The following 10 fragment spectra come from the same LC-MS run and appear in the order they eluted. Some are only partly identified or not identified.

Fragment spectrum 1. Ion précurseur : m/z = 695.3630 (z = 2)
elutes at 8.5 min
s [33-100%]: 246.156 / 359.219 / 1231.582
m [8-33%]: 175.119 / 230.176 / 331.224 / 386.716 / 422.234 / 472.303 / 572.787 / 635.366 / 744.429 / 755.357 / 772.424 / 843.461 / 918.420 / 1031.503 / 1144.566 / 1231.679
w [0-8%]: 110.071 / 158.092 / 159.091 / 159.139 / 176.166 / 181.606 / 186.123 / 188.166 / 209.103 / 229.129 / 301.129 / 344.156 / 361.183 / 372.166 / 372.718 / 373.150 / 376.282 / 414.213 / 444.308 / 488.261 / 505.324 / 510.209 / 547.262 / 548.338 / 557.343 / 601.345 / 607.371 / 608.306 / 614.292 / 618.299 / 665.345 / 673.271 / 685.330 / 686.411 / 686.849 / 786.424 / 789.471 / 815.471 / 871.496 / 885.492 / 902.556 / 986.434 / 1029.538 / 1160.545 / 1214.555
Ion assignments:
175.119 y1
246.156 y2
361.183 y3
547.262 y4
618.299 y5
755.357 y6
918.420 y7
1031.503 y8
359.219 b1
472.303 b2
635.366 b3
772.424 b4
386.716 b4++
843.461 b5
422.234 b5++
1029.538 b6
1144.566 b7
572.787 b7++
608.306 b8++
158.092 y1-NH3
229.129 y2-NH3
344.156 y3-NH3
331.224 a1
444.308 a2
607.371 a3
744.429 a4
686.849 parent-NH3++
209.103 internal-HA
301.129 internal-YH
372.166 internal-YHA
373.150 internal-AWD
414.213 internal-IYH
510.209 internal-HAWD
110.071 imm. H
159.091 imm. W
Candidates:
1) [TMT6plex]-EIYHAWDAR (firm, 99%)
Error: +5.4 ppm | Share of listed intensity explained: 68%

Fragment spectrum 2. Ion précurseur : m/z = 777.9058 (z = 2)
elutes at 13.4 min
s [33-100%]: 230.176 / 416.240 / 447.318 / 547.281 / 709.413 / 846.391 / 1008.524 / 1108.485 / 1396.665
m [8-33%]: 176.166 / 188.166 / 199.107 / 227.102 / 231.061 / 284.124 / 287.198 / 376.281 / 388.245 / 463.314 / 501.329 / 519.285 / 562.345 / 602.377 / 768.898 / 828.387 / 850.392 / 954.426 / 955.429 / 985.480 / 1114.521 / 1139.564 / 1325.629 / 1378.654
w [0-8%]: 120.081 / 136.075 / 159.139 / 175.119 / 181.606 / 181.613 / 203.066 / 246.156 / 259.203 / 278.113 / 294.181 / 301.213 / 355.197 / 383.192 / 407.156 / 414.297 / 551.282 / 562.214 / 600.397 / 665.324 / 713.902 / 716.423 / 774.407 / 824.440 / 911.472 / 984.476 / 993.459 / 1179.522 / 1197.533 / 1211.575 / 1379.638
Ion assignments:
376.281 y1
447.318 y2
562.345 y3
709.413 y4
824.440 y5
911.472 y6
1008.524 y7
1139.564 y8
287.198 b1
416.240 b2
547.281 b3
846.391 b6
993.459 b7
1108.485 b8
1179.522 b9
828.387 b6-H2O
259.203 a1
388.245 a2
519.285 a3
768.898 parent-H2O++
203.066 internal-SD
562.214 internal-PSDFD
120.081 imm. F
Candidates:
1) [TMT6plex]-GEMPSDFDAK[TMT6plex] (firm, 99%)
Error: +10.9 ppm | Share of listed intensity explained: 53%

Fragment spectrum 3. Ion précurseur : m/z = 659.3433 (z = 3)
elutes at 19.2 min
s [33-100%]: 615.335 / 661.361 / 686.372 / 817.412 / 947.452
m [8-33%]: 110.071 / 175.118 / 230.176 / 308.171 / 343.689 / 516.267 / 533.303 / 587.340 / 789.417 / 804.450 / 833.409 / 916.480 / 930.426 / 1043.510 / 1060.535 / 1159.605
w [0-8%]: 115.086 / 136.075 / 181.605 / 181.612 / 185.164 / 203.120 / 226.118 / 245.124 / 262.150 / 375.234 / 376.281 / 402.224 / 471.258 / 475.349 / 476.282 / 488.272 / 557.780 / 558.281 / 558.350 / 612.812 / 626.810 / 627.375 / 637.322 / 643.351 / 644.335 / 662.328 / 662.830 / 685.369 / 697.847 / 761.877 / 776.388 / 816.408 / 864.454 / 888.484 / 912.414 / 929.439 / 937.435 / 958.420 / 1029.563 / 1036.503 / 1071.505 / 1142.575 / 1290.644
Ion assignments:
175.118 y1
262.150 y2
375.234 y3
476.282 y4
533.303 y5
661.361 y6
776.388 y7
833.409 y8
947.452 y9
1060.535 y10
1159.605 y11
1290.644 y12
615.335 b4
686.372 b5
817.412 b6
916.480 b7
1029.563 b8
245.124 y2-NH3
643.351 y6-H2O
644.335 y6-NH3
929.439 y9-H2O
930.426 y9-NH3
1043.510 y10-NH3
1142.575 y11-NH3
888.484 a7
Candidates:
1) [TMT6plex]-GDNVAMVINGDQGTISR (firm, 99%)
Error: +4.3 ppm | Share of listed intensity explained: 67%

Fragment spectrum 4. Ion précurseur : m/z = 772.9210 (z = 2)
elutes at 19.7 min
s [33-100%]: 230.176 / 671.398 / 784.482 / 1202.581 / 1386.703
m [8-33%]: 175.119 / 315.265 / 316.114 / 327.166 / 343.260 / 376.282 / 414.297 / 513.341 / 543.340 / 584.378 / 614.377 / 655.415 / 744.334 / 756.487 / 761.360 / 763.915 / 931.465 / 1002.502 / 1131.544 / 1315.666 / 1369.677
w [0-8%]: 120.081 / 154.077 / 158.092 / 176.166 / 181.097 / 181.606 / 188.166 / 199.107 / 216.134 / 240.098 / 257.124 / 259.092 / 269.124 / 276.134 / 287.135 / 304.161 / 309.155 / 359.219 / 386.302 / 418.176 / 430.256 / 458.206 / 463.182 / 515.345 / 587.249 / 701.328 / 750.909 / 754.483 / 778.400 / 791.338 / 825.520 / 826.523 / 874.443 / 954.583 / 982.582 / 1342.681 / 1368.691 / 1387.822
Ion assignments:
175.119 y1
304.161 y2
761.360 y6
874.443 y7
931.465 y8
1002.502 y9
1131.544 y10
1202.581 y11
543.340 b3
614.377 b4
671.398 b5
784.482 b6
982.582 b8
158.092 y1-NH3
287.135 y2-NH3
418.176 y3-NH3
744.334 y6-NH3
954.583 a8
763.915 parent-H2O++
181.097 internal-PT-H2O
199.107 internal-PT
309.155 internal-PTQ-H2O
327.166 internal-PTQ
458.206 internal-PTQM
587.249 internal-PTQME
Candidates:
1) [TMT6plex]-LAEAGIPTQMER (firm, 99%)
Error: +2.8 ppm | Share of listed intensity explained: 44%

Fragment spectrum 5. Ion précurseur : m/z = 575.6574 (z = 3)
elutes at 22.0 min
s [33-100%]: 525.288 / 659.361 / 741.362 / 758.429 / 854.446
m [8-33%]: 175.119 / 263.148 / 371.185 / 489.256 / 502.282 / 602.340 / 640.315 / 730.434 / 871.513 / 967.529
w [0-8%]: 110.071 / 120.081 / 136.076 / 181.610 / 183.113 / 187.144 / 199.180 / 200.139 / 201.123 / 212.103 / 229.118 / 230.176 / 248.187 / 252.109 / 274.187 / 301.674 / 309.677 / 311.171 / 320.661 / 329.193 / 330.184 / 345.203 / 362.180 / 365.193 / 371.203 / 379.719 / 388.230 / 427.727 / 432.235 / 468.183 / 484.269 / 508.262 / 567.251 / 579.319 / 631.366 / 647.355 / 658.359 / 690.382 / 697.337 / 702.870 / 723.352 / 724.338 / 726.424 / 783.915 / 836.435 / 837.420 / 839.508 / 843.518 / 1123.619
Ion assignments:
175.119 y1
274.187 y2
388.230 y3
525.288 y4
263.148 y4++
640.315 y5
320.661 y5++
741.362 y6
371.185 y6++
854.446 y7
427.727 y7++
967.529 y8
484.269 y8++
1123.619 y10
602.340 b4
659.361 b5
758.429 b6
871.513 b7
371.203 y3-NH3
508.262 y4-NH3
723.352 y6-H2O
724.338 y6-NH3
362.180 y6-H2O++
836.435 y7-H2O
837.420 y7-NH3
843.518 a7
252.109 internal-HN
468.183 internal-TDHN
110.071 imm. H
Candidates:
1) [TMT6plex]-DSGLGVLITDHNVR (firm, 99%)
Error: +4.9 ppm | Share of listed intensity explained: 76%

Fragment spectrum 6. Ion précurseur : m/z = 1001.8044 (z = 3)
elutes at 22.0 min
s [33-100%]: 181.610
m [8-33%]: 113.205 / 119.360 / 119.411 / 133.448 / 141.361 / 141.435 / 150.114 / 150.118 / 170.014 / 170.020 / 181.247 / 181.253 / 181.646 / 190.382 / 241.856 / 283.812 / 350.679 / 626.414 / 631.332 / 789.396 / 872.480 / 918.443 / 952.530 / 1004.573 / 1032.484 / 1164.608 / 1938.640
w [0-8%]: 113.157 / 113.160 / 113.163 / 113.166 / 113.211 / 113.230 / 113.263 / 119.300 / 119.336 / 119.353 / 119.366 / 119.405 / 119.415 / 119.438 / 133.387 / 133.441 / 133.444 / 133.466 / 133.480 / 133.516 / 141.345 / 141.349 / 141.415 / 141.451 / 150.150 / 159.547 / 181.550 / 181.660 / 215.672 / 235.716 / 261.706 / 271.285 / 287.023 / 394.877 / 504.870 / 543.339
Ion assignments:
952.530 y9
1164.608 y11
631.332 b4
789.396 b6
918.443 b7
1032.484 b8
Candidates:
1) [TMT6plex]-SAQDSAENC[Carbamidomethyl]PSGMQFPDTAIAHANVR (tentative, 60%)
2) something unlisted (tentative, 40%)

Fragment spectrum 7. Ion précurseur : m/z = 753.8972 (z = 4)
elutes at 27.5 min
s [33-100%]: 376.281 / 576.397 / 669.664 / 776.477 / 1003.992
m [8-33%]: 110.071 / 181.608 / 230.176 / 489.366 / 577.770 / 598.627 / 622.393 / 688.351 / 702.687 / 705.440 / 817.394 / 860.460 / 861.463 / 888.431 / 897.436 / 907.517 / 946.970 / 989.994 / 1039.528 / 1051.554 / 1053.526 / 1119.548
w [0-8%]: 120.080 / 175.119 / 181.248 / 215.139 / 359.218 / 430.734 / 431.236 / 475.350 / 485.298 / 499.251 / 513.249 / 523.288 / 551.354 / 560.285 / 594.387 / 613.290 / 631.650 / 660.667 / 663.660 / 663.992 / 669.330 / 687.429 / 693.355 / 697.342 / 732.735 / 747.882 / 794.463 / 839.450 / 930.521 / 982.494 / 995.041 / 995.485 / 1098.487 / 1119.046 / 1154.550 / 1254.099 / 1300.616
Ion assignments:
376.281 y1
489.366 y2
576.397 y3
705.440 y4
776.477 y5
907.517 y6
732.735 y18+++
359.218 b1
560.285 b3
688.351 b4
817.394 b5
888.431 b6
513.249 b7++
1154.550 b8
577.770 b8++
613.290 b9++
747.882 b11++
897.436 b14++
598.627 b14+++
946.970 b15++
631.650 b15+++
1003.992 b16++
669.664 b16+++
1053.526 b17++
702.687 b17+++
1119.046 b18++
687.429 y4-H2O
995.485 b16-NH3++
1254.099 b21-NH3++
110.071 imm. H
1119.548 b18++ iso1
Candidates:
1) [TMT6plex]-ENSQEAHEAIRPSDVNVMAESLK[TMT6plex] (firm, 99%)
Error: +6.9 ppm | Share of listed intensity explained: 72%

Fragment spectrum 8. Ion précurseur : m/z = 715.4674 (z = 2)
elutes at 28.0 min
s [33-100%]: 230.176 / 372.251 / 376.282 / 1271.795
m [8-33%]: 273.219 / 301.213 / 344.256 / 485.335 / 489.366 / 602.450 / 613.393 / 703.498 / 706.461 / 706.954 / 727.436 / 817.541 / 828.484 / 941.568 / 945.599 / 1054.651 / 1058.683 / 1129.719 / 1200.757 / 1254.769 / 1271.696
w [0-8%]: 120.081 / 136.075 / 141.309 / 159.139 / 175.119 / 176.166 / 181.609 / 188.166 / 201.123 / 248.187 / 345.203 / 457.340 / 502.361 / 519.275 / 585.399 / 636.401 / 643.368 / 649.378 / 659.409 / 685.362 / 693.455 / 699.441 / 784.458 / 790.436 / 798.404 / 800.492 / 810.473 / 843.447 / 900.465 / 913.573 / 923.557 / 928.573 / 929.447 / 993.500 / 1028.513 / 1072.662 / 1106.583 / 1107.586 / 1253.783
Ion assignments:
376.282 y1
489.366 y2
602.450 y3
703.498 y4
817.541 y5
945.599 y6
1058.683 y7
1129.719 y8
301.213 b1
372.251 b2
485.335 b3
613.393 b4
727.436 b5
828.484 b6
941.568 b7
1054.651 b8
928.573 y6-NH3
810.473 b6-H2O
923.557 b7-H2O
273.219 a1
344.256 a2
457.340 a3
585.399 a4
699.441 a5
800.492 a6
913.573 a7
706.461 parent-H2O++
706.954 parent-NH3++
Candidates:
1) [TMT6plex]-AALQNTILK[TMT6plex] (firm, 99%)
Error: +9.3 ppm | Share of listed intensity explained: 59%

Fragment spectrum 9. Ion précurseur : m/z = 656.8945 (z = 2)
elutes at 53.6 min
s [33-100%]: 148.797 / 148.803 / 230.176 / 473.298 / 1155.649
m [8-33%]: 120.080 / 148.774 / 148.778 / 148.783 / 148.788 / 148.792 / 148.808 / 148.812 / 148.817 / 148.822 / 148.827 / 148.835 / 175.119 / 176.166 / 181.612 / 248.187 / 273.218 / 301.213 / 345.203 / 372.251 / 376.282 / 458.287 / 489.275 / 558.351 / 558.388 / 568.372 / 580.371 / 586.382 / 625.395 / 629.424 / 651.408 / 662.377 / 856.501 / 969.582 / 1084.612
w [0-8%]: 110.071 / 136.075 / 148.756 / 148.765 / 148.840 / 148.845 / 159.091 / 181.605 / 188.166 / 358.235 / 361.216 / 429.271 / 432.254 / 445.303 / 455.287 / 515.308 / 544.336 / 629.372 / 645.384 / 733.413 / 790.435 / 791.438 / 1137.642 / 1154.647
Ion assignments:
376.282 y1
580.371 y3
651.408 y4
345.203 b1
458.287 b2
515.308 b3
662.377 b4
733.413 b5
790.435 b6
120.080 imm. F
Candidates:
1) [TMT6plex]-DLGFAGFK[TMT6plex] (good, 90%)
Error: +11.6 ppm | Share of listed intensity explained: 11%

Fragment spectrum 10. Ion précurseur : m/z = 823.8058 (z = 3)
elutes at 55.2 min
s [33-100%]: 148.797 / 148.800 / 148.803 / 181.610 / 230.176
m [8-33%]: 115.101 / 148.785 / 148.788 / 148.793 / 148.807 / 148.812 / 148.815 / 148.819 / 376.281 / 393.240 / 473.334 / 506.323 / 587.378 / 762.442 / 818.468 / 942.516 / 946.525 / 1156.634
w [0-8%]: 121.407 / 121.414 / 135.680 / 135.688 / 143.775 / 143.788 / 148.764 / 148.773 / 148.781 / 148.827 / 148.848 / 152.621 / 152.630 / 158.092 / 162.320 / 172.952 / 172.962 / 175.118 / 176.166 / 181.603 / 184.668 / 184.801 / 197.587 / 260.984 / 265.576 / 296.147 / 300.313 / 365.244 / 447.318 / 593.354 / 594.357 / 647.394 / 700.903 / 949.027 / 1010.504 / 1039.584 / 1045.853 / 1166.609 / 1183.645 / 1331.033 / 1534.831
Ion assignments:
376.281 y1
473.334 y2
587.378 y3
946.525 y6
393.240 b1
506.323 b2
593.354 b3
1166.609 b8
762.442 b9++
365.244 a1
Candidates:
1) [TMT6plex]-YISMNVTQK[TMT6plex]PFDNPK[TMT6plex] (good, 90%)
Error: +10.1 ppm | Share of listed intensity explained: 14%

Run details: The biological source of the sample is Escherichia coli. Sample conditions: strain: DH5-alpha; material: cell lysate digest; medium: LB broth. The proteins underwent trypsin digestion. The spectra come from Orbitrap Fusion, and fragmentation was by HCD.